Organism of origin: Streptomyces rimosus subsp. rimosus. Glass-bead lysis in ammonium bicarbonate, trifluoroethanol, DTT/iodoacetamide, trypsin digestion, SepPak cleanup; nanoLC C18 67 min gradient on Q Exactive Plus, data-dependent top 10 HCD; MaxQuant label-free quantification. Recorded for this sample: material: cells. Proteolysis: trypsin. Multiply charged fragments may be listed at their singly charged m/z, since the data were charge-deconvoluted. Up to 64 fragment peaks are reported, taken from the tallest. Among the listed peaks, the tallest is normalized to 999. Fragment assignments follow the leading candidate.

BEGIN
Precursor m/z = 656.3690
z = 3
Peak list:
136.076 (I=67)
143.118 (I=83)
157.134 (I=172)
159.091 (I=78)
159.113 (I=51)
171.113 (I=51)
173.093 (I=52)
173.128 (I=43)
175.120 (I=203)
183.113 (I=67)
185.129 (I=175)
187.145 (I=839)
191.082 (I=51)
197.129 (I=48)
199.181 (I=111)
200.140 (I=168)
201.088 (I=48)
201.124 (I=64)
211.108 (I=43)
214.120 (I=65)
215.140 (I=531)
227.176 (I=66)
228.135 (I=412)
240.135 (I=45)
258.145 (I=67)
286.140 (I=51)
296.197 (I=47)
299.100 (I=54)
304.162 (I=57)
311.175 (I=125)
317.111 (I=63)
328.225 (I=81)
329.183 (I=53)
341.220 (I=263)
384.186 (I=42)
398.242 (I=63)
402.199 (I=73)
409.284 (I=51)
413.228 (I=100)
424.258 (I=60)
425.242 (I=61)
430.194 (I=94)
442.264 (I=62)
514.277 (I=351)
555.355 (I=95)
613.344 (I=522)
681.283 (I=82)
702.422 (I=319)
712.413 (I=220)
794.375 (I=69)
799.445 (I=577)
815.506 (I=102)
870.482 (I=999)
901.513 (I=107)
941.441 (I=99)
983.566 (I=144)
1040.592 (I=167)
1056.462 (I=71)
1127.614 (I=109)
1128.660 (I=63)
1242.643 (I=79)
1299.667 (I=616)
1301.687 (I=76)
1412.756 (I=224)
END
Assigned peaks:
175.120	y1 +R
413.228	y3 +TH
514.277	y4 +T
613.344	y5 +V
712.413	y6 +V
799.445	y7 +S
870.482	y8 +A
983.566	y9 +I
1040.592	y10 +G
1127.614	y11 +S
1242.643	y12 +D
1299.667	y13 +G
1412.756	y14 +I
215.140	b2 +TL
328.225	b3 +L
442.264	b4 +N
555.355	b5 +L
197.129	b2-H2O
424.258	b4-H2O
425.242	b4-NH3
187.145	a2
143.118	int IG-CO
157.134	int IA-CO
171.113	int IG
173.128	int VT-CO
183.113	int VT-H2O
185.129	int IA
199.181	int LL-CO
200.140	int LN-CO
201.124	int VT
227.176	int LL
228.135	int LN
240.135	int SGI-H2O
258.145	int SGI
286.140	int IGD
317.111	int GDSG
329.183	int SGIA
341.220	int LLN
398.242	int NLIG
Possible peptides:
#1 TLLNLIGDSGIASVVTTHR 0.99
Modified residues: none
Elemental formula: C85H147N25O28
Monoisotopic mass: 1966.0847 Da
Mass error: +0.2 ppm
Bonds covered: 16 of 18
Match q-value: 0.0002
Protein: Metallo-hydrolase (SRIMR7_31315, A0ABY3Z8L9)
Location: 57-75
Residues the ladder does not order: T1-L2, T17-H18